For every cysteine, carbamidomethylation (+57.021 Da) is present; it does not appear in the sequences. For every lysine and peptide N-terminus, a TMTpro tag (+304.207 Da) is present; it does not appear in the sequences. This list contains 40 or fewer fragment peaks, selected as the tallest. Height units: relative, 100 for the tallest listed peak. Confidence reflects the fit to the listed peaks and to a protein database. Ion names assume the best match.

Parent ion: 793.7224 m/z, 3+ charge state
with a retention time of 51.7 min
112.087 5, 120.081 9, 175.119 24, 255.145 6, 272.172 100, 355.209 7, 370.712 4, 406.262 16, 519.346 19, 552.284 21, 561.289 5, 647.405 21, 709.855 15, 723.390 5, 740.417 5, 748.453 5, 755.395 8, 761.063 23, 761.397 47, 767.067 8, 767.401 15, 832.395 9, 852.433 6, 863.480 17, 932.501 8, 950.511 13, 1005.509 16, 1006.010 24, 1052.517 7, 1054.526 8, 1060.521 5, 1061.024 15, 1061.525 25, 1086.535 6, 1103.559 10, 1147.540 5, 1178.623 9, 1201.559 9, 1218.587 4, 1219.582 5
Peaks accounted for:
mz,ion
175.119,y1
272.172,y2
406.262,b1
519.346,b2
647.405,b3
748.453,b4
863.480,b5
950.511,b6
1178.623,b8
255.145,y2-NH3
355.209,y3-H3PO4
740.417,y6-H3PO4
370.712,y6-H3PO4++
1103.559,y9-H3PO4
552.284,y9-H3PO4++
1218.587,y10-H3PO4
709.855,y12-H3PO4++
932.501,b6-H2O
1005.509,b15-H3PO4++
761.063,p-H3PO4+++
112.087,immonium R-NH3
120.081,immonium F
761.397,p-H3PO4+++ isotope
1006.010,b15-H3PO4++ isotope
1219.582,y10-H3PO4 isotope
Proposed peptide: TLQTDSIDSFETQRT[+79.9663]PR (secure)
Molecular formula: C91[13C]7H161N26[15N]2O38P | Precursor error: +0.6 ppm | Protein's organism: Homo sapiens | Measured neutral mass: 2378.145 Da

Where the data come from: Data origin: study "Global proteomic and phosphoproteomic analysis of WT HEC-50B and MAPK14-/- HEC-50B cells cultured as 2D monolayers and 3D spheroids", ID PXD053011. The specimen is from Homo sapiens. Sample details: strain: HEC-50B; material: cells; time: 12 days culture; extract: phosphopeptides (Fe-NTA enrichment); mixed conditions: wild type and MAPK14 knockout, 2D monolayer and 3D spheroid; fraction: 3. The peptides result from digestion with trypsin. Data were collected with HCD fragmentation on Orbitrap Exploris 480.